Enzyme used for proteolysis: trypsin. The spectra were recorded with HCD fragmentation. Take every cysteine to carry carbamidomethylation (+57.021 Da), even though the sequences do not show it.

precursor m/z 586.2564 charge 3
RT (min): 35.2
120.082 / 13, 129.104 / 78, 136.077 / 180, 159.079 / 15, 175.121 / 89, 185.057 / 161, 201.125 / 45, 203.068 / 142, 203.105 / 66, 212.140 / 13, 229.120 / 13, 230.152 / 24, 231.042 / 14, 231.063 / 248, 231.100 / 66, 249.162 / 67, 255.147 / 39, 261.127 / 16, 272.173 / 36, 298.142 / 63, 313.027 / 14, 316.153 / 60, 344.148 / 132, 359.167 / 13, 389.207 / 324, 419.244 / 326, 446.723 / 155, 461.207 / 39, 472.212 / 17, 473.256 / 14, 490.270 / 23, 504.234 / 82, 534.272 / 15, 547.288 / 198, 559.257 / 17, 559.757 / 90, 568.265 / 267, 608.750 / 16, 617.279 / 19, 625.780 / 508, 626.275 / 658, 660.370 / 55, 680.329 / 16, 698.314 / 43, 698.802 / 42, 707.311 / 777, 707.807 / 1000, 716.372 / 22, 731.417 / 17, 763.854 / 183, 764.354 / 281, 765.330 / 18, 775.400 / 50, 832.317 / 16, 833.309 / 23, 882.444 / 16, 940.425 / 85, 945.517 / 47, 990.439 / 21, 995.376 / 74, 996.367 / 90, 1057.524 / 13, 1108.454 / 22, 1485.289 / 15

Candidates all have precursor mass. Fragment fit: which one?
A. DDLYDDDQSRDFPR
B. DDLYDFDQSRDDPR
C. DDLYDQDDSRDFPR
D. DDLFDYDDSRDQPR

It is C, DDLYDQDDSRDFPR.

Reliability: 0.99
Peak annotations:
707.807	y11++ iso1
707.311	y11++
625.780	y10++
419.244	y3
389.207	y6++
764.354	y12++ iso1
568.265	y9++
231.063	b2
763.854	y12++
136.077	imm. Y
446.723	y7++
203.068	a2
344.148	b3
559.757	y9-NH3++
175.121	y1
504.234	y8++
316.153	a3
201.125	internal DL-CO
698.802	y11-NH3++
255.147	y2-NH3
272.173	y2
990.439	y8-NH3
559.257	y9-H2O++
534.272	y4
229.120	internal DL
120.082	imm. F